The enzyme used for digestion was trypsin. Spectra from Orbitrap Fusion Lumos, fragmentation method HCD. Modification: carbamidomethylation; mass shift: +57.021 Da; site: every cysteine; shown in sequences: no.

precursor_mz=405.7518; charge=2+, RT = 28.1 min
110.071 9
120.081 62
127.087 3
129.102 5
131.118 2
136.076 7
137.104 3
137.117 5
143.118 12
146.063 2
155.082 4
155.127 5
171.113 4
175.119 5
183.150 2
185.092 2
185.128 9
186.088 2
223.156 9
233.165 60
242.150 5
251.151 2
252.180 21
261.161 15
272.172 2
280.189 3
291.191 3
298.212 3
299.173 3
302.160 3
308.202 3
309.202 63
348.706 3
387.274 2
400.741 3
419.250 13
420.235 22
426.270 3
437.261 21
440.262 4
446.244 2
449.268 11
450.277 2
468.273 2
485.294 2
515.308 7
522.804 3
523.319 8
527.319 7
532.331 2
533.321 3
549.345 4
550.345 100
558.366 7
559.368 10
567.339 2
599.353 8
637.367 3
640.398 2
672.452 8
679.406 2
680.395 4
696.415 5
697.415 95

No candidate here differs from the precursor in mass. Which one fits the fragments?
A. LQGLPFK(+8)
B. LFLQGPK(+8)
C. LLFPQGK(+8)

(B)
The number of matched b and y ions is 4 for A, 7 for B and 4 for C.

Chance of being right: 0.99
Assignments: 120.08: imm(F) | 127.09: internal GP-CO | 137.12: y1-H2O | 155.08: internal GP | 155.13: y1 | 186.09: internal QG | 233.17: a2 | 242.15: internal LQ | 252.18: y2 | 261.16: b2 | 291.19: y3-H2O | 299.17: internal LQG | 309.20: y3 | 419.25: y4-H2O | 420.24: y4-NH3 | 437.26: y4 | 446.24: internal FLQG | 533.32: y5-NH3 | 550.35: y5 | 697.42: y6